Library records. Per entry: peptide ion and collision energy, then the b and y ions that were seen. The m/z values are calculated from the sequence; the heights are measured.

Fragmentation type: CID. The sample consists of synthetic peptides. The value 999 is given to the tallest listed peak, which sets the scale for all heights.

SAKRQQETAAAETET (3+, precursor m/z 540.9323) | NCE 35
249.108	12	y2
350.156	36	y3
414.720	59	b7++
443.272	36	b4
465.244	36	b8++
479.198	12	y4
536.281	12	b10++
571.331	119	b5
636.321	511	b12++
686.844	464	b13++
751.366	999	b14++
828.432	12	b7

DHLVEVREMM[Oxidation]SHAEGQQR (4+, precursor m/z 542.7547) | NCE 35
175.119	20	y1
253.093	150	b2
344.672	20	y6++
366.177	80	b3
413.202	20	y7++
425.233	20	b7++
431.236	20	y3
448.541	20	b11+++
456.718	10	y8++
465.246	30	b4
488.258	140	y4
489.754	20	b8++
492.554	20	y12+++
494.227	60	b12+++
517.906	110	b13+++
525.577	999	y13+++
530.235	70	y9++
555.274	30	b9++
560.920	40	b14+++
568.591	60	y14+++
594.288	160	b5
595.756	80	y10++
601.614	470	y15+++
617.300	110	y5
622.614	20	b16+++
628.792	30	b10++
639.309	969	y16+++
660.277	20	y11++
665.300	30	b17+++
672.308	10	b11++
684.995	10	y17+++
688.337	130	y6
693.357	10	b6
740.837	10	b12++
852.383	20	y14++

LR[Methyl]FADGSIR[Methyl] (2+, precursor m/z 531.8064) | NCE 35
189.135	120	y1
284.208	20	b2
302.219	30	y2
390.206	10	y7++
431.277	10	b3
446.272	969	y4
475.264	30	y8++
502.314	20	b4
561.299	40	y5
617.341	999	b5
632.336	60	y6
674.362	10	b6
761.394	90	b7
779.405	250	y7
874.478	210	b8

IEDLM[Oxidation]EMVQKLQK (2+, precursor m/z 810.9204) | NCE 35
243.134	60	b2
275.171	130	y2
358.161	420	b3
372.242	20	y6++
388.255	350	y3
437.763	20	y7++
471.245	220	b4
502.284	60	y8++
516.350	420	y4
575.802	120	y9++
617.296	110	b10++
618.280	220	b5
632.344	879	y10++
644.409	300	y5
673.838	100	b11++
689.857	929	y11++
737.868	290	b12++
743.477	390	y6
747.323	999	b6
754.378	370	y12++
874.518	90	y7
878.363	140	b7
977.432	290	b8
1003.560	40	y8
1105.490	360	b9
1150.596	460	y9
1233.585	250	b10
1263.680	40	y10
1346.669	490	b11
1378.707	50	y11
1474.728	350	b12

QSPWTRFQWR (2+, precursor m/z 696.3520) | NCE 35
361.198	182	y2
489.257	91	y3
588.807	999	y8++
600.278	272	b5
609.296	91	b9++
632.323	454	y9++
636.325	454	y4
756.379	91	b6
792.426	91	y5
1031.506	91	b8
1217.585	454	b9